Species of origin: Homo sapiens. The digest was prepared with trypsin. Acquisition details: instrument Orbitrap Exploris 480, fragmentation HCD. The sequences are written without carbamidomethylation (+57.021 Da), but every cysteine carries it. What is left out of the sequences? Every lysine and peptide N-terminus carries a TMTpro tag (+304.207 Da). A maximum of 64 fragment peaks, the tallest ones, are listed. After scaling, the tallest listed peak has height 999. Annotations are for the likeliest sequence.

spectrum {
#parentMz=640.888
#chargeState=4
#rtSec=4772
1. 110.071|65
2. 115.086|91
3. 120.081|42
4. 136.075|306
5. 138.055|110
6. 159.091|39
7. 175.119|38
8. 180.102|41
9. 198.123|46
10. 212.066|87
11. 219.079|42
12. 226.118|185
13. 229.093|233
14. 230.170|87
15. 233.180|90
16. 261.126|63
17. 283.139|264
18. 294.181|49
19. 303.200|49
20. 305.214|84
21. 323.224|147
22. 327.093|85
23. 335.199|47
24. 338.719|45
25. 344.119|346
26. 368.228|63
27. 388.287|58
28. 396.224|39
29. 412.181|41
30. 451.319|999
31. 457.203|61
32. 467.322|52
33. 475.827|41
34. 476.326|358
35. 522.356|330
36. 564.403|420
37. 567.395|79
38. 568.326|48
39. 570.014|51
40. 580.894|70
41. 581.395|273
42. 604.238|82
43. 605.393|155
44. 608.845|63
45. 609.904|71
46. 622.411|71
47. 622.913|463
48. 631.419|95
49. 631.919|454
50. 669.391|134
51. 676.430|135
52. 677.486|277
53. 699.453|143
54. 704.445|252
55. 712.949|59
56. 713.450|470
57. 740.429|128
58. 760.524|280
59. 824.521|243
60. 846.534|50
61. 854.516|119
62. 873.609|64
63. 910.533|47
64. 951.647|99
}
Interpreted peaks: 136.075 = Y immonium, 198.123 = internal-PQ-CO, 219.079 = internal-AM[Oxidation], 226.118 = internal-PQ, 283.139 = internal-PQG, 303.200 = y3-CH4SO++, 305.214 = tag ion, 335.199 = y3++, 396.224 = internal-PQGL, 451.319 = y1, 467.322 = b3-H2O++, 476.326 = b3++, 522.356 = y2, 568.326 = y8++, 581.395 = b5++, 605.393 = y3-CH4SO, 622.913 = b6-H2O++, 631.919 = b6++, 669.391 = y3, 676.430 = y4-CH4SO, 704.445 = b7-H2O++, 713.450 = b7++, 740.429 = y4, 846.534 = y6-CH4SO, 854.516 = b10++, 910.533 = y6, 951.647 = b3
Candidate: KLTPITYPQGLAM[Oxidation]AK
Certainty: 99%
Formula: C99[13C]21H201N21[15N]6O30S; Calculated mass: 2559.5280 Da; Bond coverage: 10 of 14; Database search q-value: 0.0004; Protein match: Ras-related C3 botulinum toxin substrate 1 (RAC1, P63000); Residues: 133-147; Protein's organism: Homo sapiens; Observed mass: 2559.523 Da; Order not shown by the fragments: K1-T3, P4-I5, P8-Q9